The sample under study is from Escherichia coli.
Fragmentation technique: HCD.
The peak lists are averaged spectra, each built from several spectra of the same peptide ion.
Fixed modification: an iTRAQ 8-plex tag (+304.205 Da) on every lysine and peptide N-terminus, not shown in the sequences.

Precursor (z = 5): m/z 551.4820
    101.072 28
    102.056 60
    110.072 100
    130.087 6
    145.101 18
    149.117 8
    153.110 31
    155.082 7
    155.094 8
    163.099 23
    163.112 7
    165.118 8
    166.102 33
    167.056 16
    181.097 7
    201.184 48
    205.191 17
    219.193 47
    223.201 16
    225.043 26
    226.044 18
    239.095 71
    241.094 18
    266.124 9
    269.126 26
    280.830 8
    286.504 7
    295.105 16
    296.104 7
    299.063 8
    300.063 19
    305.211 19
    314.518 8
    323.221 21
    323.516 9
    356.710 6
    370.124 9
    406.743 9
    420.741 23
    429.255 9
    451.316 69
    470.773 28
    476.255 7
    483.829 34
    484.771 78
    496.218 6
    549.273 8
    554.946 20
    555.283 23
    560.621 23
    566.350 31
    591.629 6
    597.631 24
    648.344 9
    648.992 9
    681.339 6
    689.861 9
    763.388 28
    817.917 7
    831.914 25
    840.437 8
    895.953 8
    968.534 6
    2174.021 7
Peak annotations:
y1 451.316
y2 566.350
y15+++ 681.339
b3++ 356.710
b4++ 420.741
b4+++ 280.830
b5 968.534
b5++ 484.771
b5+++ 323.516
b8++ 648.344
b10++ 763.388
b11++ 831.914
b11+++ 554.946
b12++ 895.953
b12+++ 597.631
b14+++ 648.992
b5-NH3++ 476.255
b9-H2O++ 689.861
int. PGN 269.126
int. TEHQ 496.218
Imm-Q 101.072
Imm-E 102.056
Imm-H 110.072
whole tag 305.211
b11+++ iso1 555.283
Candidates:
#1 RHNQQPTETEHQPGNEDK, probability 99%
Formula: C100[13C]14H181N37[15N]2O40
Protein match: Hydrogenase-1 small chain (hyaA, P69739)